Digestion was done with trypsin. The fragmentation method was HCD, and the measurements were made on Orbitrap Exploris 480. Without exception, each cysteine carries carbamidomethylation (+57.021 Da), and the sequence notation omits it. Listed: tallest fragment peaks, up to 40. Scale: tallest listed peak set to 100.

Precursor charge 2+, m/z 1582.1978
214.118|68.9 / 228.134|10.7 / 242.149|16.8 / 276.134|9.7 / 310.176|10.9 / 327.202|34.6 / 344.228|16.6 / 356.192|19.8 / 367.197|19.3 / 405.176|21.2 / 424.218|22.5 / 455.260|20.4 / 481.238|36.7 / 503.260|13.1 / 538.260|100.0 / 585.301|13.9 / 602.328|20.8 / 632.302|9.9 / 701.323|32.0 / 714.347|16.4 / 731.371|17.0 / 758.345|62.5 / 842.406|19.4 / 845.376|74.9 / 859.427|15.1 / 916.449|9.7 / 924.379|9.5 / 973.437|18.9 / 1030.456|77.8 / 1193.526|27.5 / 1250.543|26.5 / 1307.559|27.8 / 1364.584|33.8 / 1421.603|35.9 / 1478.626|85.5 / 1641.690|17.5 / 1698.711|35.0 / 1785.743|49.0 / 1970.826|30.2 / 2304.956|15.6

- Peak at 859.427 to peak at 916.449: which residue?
  A difference of 57.022 is observed; it matches glycine (G), residue mass 57.021.

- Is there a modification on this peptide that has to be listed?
  Modifications to report: none.

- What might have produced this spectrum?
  {"VNIQFEGAGGGYGQSGYGGGGGYGQSGYGGGGYK": "99%"}

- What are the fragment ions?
  310.176 y2; 367.197 y3; 424.218 y4; 481.238 y5; 538.260 y6; 701.323 y7; 758.345 y8; 845.376 y9; 973.437 y10; 1030.456 y11; 1193.526 y12; 1250.543 y13; 1307.559 y14; 1364.584 y15; 1421.603 y16; 1478.626 y17; 1641.690 y18; 1698.711 y19; 1785.743 y20; 2304.956 y26; 214.118 b2; 327.202 b3; 455.260 b4; 602.328 b5; 731.371 b6; 859.427 b8; 916.449 b9; 585.301 b5-NH3; 714.347 b6-NH3; 842.406 b8-NH3; 228.134 int. NI; 242.149 int. IQ; 276.134 int. QF; 356.192 int. NIQ; 405.176 int. QFE; 503.260 int. NIQF